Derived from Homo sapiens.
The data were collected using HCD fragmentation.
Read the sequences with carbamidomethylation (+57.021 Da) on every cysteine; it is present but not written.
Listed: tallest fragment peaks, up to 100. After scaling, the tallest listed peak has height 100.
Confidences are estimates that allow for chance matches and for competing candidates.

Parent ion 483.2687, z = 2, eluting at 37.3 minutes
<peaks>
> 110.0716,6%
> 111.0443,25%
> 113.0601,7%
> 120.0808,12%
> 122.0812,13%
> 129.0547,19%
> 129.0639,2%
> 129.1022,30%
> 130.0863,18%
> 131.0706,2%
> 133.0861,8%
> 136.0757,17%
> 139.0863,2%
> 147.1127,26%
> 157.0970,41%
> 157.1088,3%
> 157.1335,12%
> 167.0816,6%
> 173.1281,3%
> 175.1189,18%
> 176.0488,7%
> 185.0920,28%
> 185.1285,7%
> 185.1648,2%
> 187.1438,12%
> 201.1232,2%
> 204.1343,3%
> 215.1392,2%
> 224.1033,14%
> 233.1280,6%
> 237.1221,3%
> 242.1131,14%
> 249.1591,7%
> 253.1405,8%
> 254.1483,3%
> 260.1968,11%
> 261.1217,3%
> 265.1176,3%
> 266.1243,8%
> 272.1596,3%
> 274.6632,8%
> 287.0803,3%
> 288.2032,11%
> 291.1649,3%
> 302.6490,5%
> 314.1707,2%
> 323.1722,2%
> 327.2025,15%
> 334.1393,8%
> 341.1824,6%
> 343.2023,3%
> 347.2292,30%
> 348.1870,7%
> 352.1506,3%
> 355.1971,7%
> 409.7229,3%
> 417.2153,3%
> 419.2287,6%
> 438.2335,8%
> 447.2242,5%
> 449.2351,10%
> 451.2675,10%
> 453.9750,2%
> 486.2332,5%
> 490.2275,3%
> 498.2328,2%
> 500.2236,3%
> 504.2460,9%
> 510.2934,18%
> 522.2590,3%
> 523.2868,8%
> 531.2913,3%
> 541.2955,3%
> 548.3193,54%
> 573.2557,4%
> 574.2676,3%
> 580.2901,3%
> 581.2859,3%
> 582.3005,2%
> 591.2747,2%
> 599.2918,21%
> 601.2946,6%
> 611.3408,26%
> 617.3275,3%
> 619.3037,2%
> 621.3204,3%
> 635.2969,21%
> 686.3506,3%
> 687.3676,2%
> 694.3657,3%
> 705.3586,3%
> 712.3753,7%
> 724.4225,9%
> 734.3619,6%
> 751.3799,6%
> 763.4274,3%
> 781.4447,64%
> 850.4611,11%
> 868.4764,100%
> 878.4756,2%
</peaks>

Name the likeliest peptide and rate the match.
- PSGLTYSLK	very high, 99%

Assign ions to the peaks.
147.1127 y1, 260.1968 y2, 347.2292 y3, 510.2934 y4, 611.3408 y5, 724.4225 y6, 781.4447 y7, 868.4764 y8, 185.0920 b2, 242.1131 b3, 355.1971 b4, 619.3037 b6, 129.1022 y1-H2O, 130.0863 y1-NH3, 763.4274 y7-H2O, 850.4611 y8-H2O, 167.0816 b2-H2O, 224.1033 b3-H2O, 438.2335 b5-H2O, 601.2946 b6-H2O, 157.0970 a2, 327.2025 a4, 173.1281 int SL-CO, 187.1438 int LT-CO, 201.1232 int SL, 215.1392 int LT, 237.1221 int TY-CO, 254.1483 int GLT-H2O, 265.1176 int TY, 272.1596 int GLT, 334.1393 int TYS-H2O, 352.1506 int TYS, 136.0757 imm. Y

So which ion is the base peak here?
The ion y8 gives the peak at m/z 868.4764; it corresponds to the last 8 residues (SGLTYSLK), charge 1+.